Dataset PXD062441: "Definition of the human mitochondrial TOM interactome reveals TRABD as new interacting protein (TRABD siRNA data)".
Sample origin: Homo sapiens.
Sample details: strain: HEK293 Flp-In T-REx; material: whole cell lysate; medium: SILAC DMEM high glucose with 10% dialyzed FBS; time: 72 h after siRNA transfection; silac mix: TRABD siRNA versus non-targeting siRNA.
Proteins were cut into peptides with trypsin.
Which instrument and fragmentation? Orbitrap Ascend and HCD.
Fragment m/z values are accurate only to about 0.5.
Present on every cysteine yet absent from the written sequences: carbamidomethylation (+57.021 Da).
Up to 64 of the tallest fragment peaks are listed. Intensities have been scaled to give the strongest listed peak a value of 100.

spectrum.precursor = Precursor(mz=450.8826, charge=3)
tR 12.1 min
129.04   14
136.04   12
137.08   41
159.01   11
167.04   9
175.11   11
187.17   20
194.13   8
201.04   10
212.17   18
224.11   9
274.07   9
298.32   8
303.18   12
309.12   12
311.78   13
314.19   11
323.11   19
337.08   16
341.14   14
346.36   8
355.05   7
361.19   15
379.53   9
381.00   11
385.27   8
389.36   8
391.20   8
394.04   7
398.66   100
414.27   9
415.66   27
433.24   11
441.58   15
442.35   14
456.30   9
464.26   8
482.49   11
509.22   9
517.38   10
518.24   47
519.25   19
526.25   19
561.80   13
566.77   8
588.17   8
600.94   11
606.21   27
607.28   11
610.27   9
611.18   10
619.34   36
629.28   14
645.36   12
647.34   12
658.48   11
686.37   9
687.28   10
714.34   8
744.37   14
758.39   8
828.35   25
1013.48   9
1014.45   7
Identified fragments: y1-H2O (137.08), y11²⁺ (619.34), y7 (828.35), y9²⁺ (526.25), y2 (212.17), y3 (341.14), a2 (201.04), y4 (456.30), y2-H2O or b4²⁺ (194.13), y6 (714.34)
Peptide: IDASK(+8.01)NEEDEGK(+8.01), confident
Mods: a heavy SILAC label on K5 and a heavy SILAC label on K12 | Elemental formula: C41[13C]12H87N11[15N]4O25 | Monoisotopic mass: 1349.6282 Da | Mass error: -1.6 ppm | Explained intensity: 20% | Bond coverage: 7 of 11 | Neutral mass: 1349.626 Da